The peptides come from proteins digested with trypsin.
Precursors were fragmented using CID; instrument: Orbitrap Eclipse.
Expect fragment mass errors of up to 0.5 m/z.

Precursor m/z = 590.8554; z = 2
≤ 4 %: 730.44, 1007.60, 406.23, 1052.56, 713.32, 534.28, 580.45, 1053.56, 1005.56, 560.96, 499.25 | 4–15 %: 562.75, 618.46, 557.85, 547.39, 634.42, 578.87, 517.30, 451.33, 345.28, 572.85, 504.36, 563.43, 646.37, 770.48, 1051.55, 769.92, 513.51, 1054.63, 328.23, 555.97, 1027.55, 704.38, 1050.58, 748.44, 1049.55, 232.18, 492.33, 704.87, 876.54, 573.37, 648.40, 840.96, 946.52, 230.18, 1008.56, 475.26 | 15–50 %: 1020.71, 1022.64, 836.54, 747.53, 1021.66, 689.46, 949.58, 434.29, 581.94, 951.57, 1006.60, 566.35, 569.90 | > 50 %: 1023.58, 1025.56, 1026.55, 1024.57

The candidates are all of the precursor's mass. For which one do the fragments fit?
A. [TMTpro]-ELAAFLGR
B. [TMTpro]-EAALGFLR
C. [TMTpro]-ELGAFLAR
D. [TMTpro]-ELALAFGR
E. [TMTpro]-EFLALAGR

[TMTpro]-ELAAFLGR, listed as A. Matched fragment ions of the b and y series: 13 for A, 5 for B, 5 for C, 9 for D and 5 for E.

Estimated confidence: 0.99
Peaks accounted for:
- 232.18: y2
- 328.23: y3-NH3
- 345.28: y3
- 406.23: a1
- 434.29: b1
- 492.33: y4
- 547.39: b2
- 563.43: y5
- 581.94: p-H2O^2+
- 618.46: b3
- 634.42: y6
- 689.46: b4
- 730.44: y7-NH3
- 747.53: y7
- 748.44: y7 13C
- 836.54: b5
- 949.58: b6
- 1006.60: b7
- 1007.60: b7 13C